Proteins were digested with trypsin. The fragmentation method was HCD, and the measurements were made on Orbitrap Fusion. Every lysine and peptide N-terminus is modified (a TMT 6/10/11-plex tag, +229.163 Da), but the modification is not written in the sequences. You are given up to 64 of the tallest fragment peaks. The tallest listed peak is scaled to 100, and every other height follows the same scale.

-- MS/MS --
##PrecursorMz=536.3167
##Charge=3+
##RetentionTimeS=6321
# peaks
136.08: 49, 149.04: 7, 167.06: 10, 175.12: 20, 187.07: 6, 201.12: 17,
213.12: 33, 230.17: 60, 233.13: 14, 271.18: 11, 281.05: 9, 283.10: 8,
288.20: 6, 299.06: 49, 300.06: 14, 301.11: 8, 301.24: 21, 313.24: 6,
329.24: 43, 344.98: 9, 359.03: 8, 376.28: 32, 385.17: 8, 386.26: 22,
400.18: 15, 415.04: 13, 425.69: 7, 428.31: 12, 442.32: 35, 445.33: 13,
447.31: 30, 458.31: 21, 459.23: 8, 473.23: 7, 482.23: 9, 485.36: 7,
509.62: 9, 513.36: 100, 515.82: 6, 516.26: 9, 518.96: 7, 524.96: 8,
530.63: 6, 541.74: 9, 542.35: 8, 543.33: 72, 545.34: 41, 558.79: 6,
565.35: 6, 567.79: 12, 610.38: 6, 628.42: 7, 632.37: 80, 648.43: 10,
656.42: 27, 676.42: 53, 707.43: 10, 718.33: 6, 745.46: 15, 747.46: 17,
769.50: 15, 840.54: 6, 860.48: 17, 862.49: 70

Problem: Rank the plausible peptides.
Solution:
- VLAYADLSSGILR (secure)

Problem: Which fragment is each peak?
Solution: 175.12: y1 | 288.20: y2 | 458.31: y4 | 545.34: y5 | 632.37: y6 | 745.46: y7 | 860.48: y8 | 329.24: b1 | 442.32: b2 | 513.36: b3 | 676.42: b4 | 747.46: b5 | 862.49: b6 | 271.18: y2-NH3 | 301.24: a1 | 485.36: a3 | 648.43: a4 | 187.07: int(AD) | 201.12: int(LS) | 136.08: immonium Y | 230.17: tag ion

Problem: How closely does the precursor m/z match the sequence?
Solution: The deviation from the calculated m/z of 536.3170 is -0.6 ppm.

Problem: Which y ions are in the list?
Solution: y1, y2, y4, y5, y6, y7 and y8.

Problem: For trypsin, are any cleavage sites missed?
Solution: The peptide contains none.